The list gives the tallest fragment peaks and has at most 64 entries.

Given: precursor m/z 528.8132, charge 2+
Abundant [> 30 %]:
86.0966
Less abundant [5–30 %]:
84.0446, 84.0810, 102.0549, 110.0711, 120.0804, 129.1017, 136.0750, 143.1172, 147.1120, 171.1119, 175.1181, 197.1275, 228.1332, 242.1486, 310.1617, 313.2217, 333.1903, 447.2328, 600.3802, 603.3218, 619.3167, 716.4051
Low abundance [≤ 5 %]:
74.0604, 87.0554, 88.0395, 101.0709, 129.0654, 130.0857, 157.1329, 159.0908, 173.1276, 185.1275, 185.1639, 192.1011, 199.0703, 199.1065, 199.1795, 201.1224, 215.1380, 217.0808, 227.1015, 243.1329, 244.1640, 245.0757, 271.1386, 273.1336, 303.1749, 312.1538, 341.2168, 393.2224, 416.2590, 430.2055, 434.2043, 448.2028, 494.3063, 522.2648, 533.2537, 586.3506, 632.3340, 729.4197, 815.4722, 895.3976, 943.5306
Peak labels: 147.1120 (y1), 333.1903 (y2), 447.2328 (y3), 603.3218 (y5), 716.4051 (y6), 815.4722 (y7), 943.5306 (y9), 171.1119 (b2), 242.1486 (b3), 341.2168 (b4), 129.1017 (y1-H2O), 130.0857 (y1-NH3), 430.2055 (y3-NH3), 143.1172 (a2), 313.2217 (a4), 101.0709 (internal GA-CO), 129.0654 (internal GA), 228.1332 (internal GAV), 271.1386 (internal GVN), 84.0810 (Imm-K-NH3), 86.0966 (Imm-L/I), 87.0554 (Imm-N), 159.0908 (Imm-W)
Assignment: LGAVLGVNWK
Est. probability: 99%
Monoisotopic mass: 1055.6128 Da | Cleavages seen: 8 of 9 | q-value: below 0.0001 | Observed mass: 1055.612 Da | Residues whose order the peaks leave open: G6-V7

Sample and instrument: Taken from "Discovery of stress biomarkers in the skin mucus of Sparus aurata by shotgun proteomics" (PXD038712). Species sampled: Sparus aurata. Protease used: trypsin. The spectra were recorded on Q Exactive.